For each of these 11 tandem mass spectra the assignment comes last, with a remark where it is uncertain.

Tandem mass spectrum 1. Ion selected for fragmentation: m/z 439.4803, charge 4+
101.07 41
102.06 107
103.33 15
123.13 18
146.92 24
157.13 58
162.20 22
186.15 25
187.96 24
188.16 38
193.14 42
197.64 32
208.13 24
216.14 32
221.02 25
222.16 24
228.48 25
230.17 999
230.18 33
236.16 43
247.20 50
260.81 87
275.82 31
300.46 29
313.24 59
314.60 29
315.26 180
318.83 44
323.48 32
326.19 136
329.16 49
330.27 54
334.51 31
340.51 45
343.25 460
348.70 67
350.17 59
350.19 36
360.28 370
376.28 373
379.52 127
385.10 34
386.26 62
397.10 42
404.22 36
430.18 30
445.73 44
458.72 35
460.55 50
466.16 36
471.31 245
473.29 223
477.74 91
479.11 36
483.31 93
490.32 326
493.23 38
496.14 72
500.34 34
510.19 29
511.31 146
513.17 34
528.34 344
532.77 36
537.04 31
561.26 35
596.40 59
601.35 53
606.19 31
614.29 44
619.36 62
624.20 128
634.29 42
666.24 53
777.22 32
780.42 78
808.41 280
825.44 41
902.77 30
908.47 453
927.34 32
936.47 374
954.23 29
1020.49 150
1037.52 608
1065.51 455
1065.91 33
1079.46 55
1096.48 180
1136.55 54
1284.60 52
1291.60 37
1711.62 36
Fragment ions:
  376.28 y1
  490.32 y2
  619.36 y3
  614.29 y8++
  1284.60 y9
  343.25 b1
  471.31 b2
  528.34 b3
  808.41 b5
  936.47 b6
  1065.51 b7
  1136.55 b8
  473.29 y2-NH3
  601.35 y3-H2O
  1096.48 y7-H2O
  634.29 y9-NH3++
  511.31 b3-NH3
  315.26 a1
  500.34 a3
  780.42 a5
  908.47 a6
  1037.52 a7
  466.16 QGLE(+37.95) internal
  496.14 E(+37.95)QEA internal
  101.07 Imm-Q
  102.06 Imm-E
  230.17 tag ion
Best candidate: (+229.16)-LQGLEQEAENK(+229.16) + a calcium ion in place of two protons (+37.947 Da) (site open)
Confidence: high
Competing matches: -
Measured neutral mass: 1753.892 Da

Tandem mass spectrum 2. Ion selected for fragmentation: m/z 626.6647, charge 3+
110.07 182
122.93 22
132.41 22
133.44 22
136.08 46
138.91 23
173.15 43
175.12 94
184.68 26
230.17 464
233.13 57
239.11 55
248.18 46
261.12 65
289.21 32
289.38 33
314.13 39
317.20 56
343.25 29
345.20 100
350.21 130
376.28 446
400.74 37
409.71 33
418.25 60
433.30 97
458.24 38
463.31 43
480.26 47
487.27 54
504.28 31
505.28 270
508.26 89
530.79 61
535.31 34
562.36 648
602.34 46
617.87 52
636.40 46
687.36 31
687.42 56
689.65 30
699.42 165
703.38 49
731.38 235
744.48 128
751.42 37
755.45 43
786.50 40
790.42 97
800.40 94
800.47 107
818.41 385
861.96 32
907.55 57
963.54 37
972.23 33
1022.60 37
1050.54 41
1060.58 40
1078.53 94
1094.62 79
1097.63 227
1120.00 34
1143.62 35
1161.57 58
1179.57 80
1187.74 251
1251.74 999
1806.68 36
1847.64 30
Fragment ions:
  376.28 y1
  562.36 y2
  699.42 y3
  350.21 y3++
  800.47 y4
  400.74 y4++
  963.54 y5
  1060.58 y6
  530.79 y6++
  687.36 y9++
  317.20 b1
  418.25 b2
  505.28 b3
  602.34 b4
  731.38 b5
  818.41 b6
  1078.53 b8
  1179.57 b9
  487.27 b3-H2O
  800.40 b6-H2O
  1161.57 b9-H2O
  289.21 a1
  703.38 a5
  790.42 a6
  1050.54 a8
  233.13 PY-CO internal
  239.11 TH internal
  261.12 PY internal
  314.13 SPE internal
  110.07 Imm-H
  136.08 Imm-Y
  230.17 tag ion
Best candidate: (+229.16)-STSPESPYTHWK(+229.16)
Confidence: very high
Competing matches: -
Precursor error: -0.1 ppm | Matched intensity: 57% | Measured neutral mass: 1876.972 Da | Termini: one end was not made by the enzyme

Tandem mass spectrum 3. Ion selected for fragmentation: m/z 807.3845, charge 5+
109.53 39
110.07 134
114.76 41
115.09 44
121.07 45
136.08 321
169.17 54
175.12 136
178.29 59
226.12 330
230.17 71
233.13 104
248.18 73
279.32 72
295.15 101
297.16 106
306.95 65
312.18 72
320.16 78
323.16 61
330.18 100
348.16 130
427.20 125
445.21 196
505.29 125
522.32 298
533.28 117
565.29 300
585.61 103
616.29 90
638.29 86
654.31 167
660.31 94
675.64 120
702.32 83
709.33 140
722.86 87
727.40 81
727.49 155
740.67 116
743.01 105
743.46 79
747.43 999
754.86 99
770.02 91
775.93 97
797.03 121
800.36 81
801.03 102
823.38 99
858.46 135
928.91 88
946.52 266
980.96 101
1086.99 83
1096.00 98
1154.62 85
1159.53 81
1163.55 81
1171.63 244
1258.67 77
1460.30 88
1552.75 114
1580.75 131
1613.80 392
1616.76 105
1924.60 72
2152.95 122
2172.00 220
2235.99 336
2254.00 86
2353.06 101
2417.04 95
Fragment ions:
  175.12 y1
  312.18 y2
  522.32 y4
  747.43 y6
  946.52 y8
  1171.63 y10
  1258.67 y11
  533.28 b3
  565.29 b8++
  675.64 b16+++
  2152.95 b17
  2254.00 b18
  295.15 y2-NH3
  858.46 y7-NH3
  1580.75 b13-CH4SO
  2235.99 b18-H2O
  2353.06 b19-CH4SO
  505.29 a3
  226.12 PQ internal
  297.16 PQA internal
  348.16 PYS internal
  445.21 PPYS internal
  110.07 Imm-H
  136.08 Imm-Y
  230.17 tag ion
Best candidate: (+229.16)-SSEPVREDSSGM(+15.99)HHENQTYPPYSPQAQPQPIHR with an M+1 precursor
Confidence: low
Competing matches: (+229.16)-SSEPVREDSSGMHH(+15.99)ENQTYPPYSPQAQPQPIHR with an M+1 precursor [very low]; (+229.16)-SSEPVREDSSGMH(+15.99)HENQTYPPYSPQAQPQPIHR with an M+1 precursor [very low]
Measured neutral mass: 4031.886 Da (M+1 peak)

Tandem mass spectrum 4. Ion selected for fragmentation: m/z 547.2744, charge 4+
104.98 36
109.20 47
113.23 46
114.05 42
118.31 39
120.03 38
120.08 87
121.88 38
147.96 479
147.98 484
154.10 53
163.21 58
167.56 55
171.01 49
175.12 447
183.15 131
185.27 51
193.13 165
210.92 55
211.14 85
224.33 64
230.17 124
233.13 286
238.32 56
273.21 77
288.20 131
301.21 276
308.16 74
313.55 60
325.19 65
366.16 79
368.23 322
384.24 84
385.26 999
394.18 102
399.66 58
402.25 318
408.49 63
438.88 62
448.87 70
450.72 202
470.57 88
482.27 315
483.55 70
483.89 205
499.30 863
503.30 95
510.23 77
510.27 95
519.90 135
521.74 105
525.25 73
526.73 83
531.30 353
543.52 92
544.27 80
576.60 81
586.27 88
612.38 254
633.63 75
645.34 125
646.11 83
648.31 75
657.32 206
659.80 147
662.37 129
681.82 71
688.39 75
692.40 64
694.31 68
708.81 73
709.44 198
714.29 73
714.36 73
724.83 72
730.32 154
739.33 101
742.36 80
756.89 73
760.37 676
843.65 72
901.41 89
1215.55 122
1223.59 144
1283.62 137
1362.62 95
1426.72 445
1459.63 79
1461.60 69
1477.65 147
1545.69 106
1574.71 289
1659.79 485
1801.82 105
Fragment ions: no assignments
Best candidate: no confident match
Measured neutral mass: 2185.068 Da

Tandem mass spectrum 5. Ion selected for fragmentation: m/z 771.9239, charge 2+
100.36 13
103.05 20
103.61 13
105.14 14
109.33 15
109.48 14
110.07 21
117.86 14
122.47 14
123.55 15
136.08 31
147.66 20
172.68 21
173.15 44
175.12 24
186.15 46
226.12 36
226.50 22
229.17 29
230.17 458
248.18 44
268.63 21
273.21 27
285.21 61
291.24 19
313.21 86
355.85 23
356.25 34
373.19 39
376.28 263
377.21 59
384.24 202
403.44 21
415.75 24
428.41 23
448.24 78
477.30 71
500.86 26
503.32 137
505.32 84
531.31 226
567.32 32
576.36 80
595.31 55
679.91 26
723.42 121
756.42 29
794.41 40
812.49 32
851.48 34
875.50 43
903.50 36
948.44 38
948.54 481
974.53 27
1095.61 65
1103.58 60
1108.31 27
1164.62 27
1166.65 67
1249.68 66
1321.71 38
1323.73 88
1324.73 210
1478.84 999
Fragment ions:
  376.28 y1
  505.32 y2
  576.36 y3
  723.42 y4
  851.48 y5
  948.54 y6
  1095.61 y7
  1166.65 y8
  377.21 b1
  448.24 b2
  595.31 b3
  384.24 b2-CH4SO
  531.31 b3-CH4SO
  756.42 b5-CH4SO
  903.50 b6-CH4SO
  974.53 b7-CH4SO
  1103.58 b8-CH4SO
  567.32 a3
  373.19 FPQ internal
  230.17 tag ion
Best candidate: (+229.16)-M(+15.99)AFPQFAEK(+229.16)
Confidence: very high
Competing matches: -
Precursor error: +0.9 ppm | Matched intensity: 48% | Measured neutral mass: 1541.833 Da | Termini: one end was not made by the enzyme

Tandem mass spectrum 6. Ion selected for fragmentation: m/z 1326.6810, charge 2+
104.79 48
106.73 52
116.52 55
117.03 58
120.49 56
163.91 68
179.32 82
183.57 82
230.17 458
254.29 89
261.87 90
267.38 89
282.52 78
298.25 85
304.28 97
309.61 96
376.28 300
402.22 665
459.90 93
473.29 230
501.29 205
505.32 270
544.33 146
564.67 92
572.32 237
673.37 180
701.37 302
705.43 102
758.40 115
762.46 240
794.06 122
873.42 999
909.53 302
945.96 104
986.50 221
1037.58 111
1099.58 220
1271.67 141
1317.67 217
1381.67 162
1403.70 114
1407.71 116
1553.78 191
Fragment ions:
  376.28 y1
  505.32 y2
  705.43 y4
  762.46 y5
  909.53 y6
  1037.58 y7
  1271.67 y9
  1553.78 y11
  402.22 b2
  501.29 b3
  572.32 b4
  701.37 b5
  758.40 b6
  873.42 b7
  986.50 b8
  1099.58 b9
  1381.67 b11
  945.96 b15++
  1407.71 y10-NH3
  473.29 a3
  544.33 a4
  673.37 a5
  1317.67 prec-H2O++
  230.17 tag ion
Best candidate: (+229.16)-GDVAEGDLIEH(+15.99)FSQFGTVEK(+229.16)
Confidence: moderate
Competing matches: -
Measured neutral mass: 2651.347 Da

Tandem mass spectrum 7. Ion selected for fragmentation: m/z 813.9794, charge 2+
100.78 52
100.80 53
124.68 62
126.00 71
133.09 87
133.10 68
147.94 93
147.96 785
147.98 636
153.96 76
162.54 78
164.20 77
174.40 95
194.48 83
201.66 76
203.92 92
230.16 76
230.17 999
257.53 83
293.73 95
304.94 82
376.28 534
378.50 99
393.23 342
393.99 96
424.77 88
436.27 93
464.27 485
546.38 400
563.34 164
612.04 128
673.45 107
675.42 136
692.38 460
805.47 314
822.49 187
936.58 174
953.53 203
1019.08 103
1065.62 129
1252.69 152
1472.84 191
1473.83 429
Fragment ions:
  376.28 y1
  546.38 y3
  675.42 y4
  822.49 y5
  393.23 b1
  464.27 b2
  563.34 b3
  692.38 b4
  805.47 b5
  436.27 a2
  230.17 tag ion
Best candidate: (+229.16)-YAVELFEGLK(+229.16)
Confidence: very high
Competing matches: -
Precursor error: +0.5 ppm | Matched intensity: 47% | Measured neutral mass: 1625.944 Da | Termini: one end was not made by the enzyme

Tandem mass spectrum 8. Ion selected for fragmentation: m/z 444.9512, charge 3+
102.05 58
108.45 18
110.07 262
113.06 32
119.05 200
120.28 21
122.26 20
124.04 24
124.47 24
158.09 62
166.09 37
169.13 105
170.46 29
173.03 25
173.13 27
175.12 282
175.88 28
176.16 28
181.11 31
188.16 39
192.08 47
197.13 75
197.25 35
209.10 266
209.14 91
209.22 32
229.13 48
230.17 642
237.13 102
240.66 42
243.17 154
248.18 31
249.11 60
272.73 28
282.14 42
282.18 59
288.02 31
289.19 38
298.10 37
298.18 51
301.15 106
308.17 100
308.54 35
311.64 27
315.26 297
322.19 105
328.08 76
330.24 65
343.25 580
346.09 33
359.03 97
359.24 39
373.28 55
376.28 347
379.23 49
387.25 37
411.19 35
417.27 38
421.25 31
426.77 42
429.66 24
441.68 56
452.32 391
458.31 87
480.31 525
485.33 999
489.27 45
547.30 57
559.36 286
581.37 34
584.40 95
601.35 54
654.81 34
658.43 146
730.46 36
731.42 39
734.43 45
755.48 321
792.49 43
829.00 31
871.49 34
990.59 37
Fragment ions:
  175.12 y1
  359.24 y3
  458.31 y4
  559.36 y5
  658.43 y6
  755.48 y7
  426.77 y8++
  343.25 b1
  480.31 b2
  240.66 b2++
  289.19 b3++
  387.25 b5++
  158.09 y1-NH3
  229.13 y2-NH3
  315.26 a1
  452.32 a2
  298.18 PVT internal
  110.07 Imm-H
  230.17 tag ion
Best candidate: (+229.16)-LHPPVTVIAR with an M+1 precursor
Confidence: very high
Competing matches: -
Matched intensity: 47% | Measured neutral mass: 1331.832 Da (M+1 peak)

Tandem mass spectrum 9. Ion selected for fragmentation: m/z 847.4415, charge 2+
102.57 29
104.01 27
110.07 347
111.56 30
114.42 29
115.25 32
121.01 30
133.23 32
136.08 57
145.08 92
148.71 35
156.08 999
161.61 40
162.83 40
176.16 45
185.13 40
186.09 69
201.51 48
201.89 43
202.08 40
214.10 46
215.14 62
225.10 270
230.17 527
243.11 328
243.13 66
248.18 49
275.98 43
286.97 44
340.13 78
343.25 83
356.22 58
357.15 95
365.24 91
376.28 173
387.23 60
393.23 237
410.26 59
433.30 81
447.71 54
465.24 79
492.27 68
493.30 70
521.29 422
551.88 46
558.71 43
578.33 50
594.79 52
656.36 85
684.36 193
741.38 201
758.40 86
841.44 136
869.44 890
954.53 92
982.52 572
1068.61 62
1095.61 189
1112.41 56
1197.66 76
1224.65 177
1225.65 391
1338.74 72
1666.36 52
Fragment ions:
  156.08 y1
  243.11 y2
  357.15 y3
  393.23 b1
  521.29 b2
  684.36 b3
  741.38 b4
  869.44 b5
  982.52 b6
  1095.61 b7
  1224.65 b8
  225.10 y2-H2O
  340.13 y3-NH3
  365.24 a1
  493.30 a2
  656.36 a3
  841.44 a5
  954.53 a6
  186.09 GQ internal
  202.08 NS internal
  215.14 IE-CO internal
  243.13 IE internal
  356.22 LIE internal
  110.07 Imm-H
  136.08 Imm-Y
  230.17 tag ion
Best candidate: (+229.16)-YQYGQLIEINSH
Confidence: very high
Competing matches: -
Precursor error: +0.6 ppm | Matched intensity: 72% | Measured neutral mass: 1692.868 Da | Termini: one end was not made by the enzyme

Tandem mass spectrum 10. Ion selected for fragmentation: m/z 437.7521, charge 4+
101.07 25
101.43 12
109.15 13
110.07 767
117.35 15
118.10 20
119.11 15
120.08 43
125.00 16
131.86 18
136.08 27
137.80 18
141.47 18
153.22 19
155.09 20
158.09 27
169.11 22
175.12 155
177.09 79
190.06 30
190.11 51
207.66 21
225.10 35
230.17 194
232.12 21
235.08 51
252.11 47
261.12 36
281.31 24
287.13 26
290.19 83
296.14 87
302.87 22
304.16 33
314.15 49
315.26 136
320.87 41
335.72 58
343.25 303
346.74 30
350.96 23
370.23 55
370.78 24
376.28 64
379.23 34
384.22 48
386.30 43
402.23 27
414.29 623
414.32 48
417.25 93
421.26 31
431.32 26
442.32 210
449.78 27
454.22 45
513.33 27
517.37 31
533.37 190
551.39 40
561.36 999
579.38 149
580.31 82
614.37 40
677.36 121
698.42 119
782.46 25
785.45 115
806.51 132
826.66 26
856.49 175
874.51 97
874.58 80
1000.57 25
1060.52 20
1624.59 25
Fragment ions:
  175.12 y1
  304.16 y2
  417.25 y3
  580.31 y4
  677.36 y5
  343.25 b1
  442.32 b2
  579.38 b3
  290.19 b3++
  346.74 b4++
  806.51 b5
  158.09 y1-NH3
  287.13 y2-NH3
  315.26 a1
  414.32 a2
  551.39 a3
  252.11 NH internal
  261.12 PY internal
  101.07 Imm-Q
  110.07 Imm-H
  136.08 Imm-Y
  230.17 tag ion
Best candidate: (+229.16)-IVHINHQPYLER
Confidence: very high
Competing matches: -
Precursor error: +3.5 ppm | Matched intensity: 42% | Measured neutral mass: 1746.979 Da | Termini: one end was not made by the enzyme

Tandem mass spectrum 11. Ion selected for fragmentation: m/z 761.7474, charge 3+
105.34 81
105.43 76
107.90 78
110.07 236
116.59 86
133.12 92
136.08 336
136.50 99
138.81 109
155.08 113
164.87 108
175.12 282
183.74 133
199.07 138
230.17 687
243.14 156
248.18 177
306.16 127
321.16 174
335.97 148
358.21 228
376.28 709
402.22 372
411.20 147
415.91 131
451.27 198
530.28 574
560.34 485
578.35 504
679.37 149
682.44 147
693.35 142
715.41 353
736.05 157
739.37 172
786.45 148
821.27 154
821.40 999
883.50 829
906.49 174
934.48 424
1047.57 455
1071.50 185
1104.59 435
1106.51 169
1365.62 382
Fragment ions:
  376.28 y1
  578.35 y2
  715.41 y3
  358.21 y3++
  786.45 y4
  883.50 y5
  402.22 b2
  530.28 b3
  821.40 b5
  934.48 b6
  1047.57 b7
  1104.59 b8
  560.34 y2-H2O
  906.49 a6
  155.08 GP internal
  306.16 PAH internal
  110.07 Imm-H
  136.08 Imm-Y
  230.17 tag ion
Best candidate: (+229.16)-GDQYQLLGPAQPAHW(+15.99)K(+229.16)
Confidence: moderate
Competing matches: -
Measured neutral mass: 2282.220 Da

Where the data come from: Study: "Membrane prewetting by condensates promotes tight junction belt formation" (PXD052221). The sample derives from Canis lupus familiaris. Digestion: trypsin. The mass spectrometer was Orbitrap Fusion Lumos.